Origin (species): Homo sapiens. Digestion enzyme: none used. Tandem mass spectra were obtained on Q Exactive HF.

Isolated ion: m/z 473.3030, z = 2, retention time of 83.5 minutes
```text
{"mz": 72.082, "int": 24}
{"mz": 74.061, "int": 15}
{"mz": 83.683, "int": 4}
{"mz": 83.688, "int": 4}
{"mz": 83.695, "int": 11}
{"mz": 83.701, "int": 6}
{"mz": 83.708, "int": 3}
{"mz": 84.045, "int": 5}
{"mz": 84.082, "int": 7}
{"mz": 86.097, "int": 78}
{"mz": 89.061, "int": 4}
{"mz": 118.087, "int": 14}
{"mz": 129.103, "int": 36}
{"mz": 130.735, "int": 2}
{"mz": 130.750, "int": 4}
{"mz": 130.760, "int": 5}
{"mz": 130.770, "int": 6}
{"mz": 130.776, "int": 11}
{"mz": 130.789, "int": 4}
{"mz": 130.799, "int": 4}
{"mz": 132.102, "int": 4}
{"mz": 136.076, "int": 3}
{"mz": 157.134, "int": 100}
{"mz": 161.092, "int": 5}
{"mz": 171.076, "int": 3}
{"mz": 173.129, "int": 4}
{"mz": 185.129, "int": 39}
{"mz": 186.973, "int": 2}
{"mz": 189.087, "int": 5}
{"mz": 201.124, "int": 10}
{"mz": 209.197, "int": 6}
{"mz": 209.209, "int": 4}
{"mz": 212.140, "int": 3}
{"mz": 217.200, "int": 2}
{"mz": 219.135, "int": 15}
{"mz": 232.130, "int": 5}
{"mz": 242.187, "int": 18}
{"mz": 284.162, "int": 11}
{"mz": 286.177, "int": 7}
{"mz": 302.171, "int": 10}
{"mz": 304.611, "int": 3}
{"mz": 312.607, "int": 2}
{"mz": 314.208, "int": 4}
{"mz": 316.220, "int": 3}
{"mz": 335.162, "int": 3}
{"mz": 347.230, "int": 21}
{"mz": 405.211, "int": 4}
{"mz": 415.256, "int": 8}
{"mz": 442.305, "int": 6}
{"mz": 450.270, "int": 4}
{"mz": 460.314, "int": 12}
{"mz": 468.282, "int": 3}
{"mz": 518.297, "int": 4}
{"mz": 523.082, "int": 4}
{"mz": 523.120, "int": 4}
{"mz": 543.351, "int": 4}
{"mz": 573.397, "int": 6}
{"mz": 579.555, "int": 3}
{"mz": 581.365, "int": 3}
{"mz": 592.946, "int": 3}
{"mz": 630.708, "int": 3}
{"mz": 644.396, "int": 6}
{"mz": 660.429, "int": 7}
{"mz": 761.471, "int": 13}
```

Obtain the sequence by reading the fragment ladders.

Precursor (2+) at m/z 473.3030: neutral mass 944.591 Da.

y series read C-terminus first; origin at water plus a proton (19.018):
y1 118.087: +99.069 = V
y2 219.135: +101.048 = T
y3 347.230: +128.095 = K
y4 460.314: +113.084 = L/I
y5 573.397: +113.083 = L/I
y6 660.429: +87.032 = S
y7 761.471: +101.042 = T
Last y ion to MH+: 184.13 = tentatively A + L/I, order unknown

Beginning at a proton (1.007), read the b ions from the N-terminus:
b2 185.129: +184.122 = tentatively A + L/I, order unknown
b3 286.177: +101.048 = T

From these steps alone: <184.122>TSLLKTV. Mass does not tell L from I, so L stands for either.

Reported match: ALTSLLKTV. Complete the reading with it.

The gap of 184.122 is AL, calculated 184.121.
Its calculated mass is 944.591 Da, and the precursor gives 944.591.

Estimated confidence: 0.99
Peak identities: 157.134 a(2), 86.097 immonium L/I, 185.129 b(2), 72.082 immonium V, 347.230 y(3), 242.187 internal LK, 74.061 immonium T, 219.135 y(2), 118.087 y(1), 761.471 y(7), 460.314 y(4), 284.162 internal LTS-H2O, 302.171 internal LTS, 201.124 y(2)-H2O, 415.256 internal LTSL, 660.429 y(6), 84.082 immonium K-NH3, 286.177 b(3), 442.305 y(4)-H2O, 573.397 y(5), 161.092 internal TS-CO, 189.087 internal TS, 314.208 internal SLL, 468.282 b(5)-H2O, 581.365 b(6)-H2O, 171.076 internal TS-H2O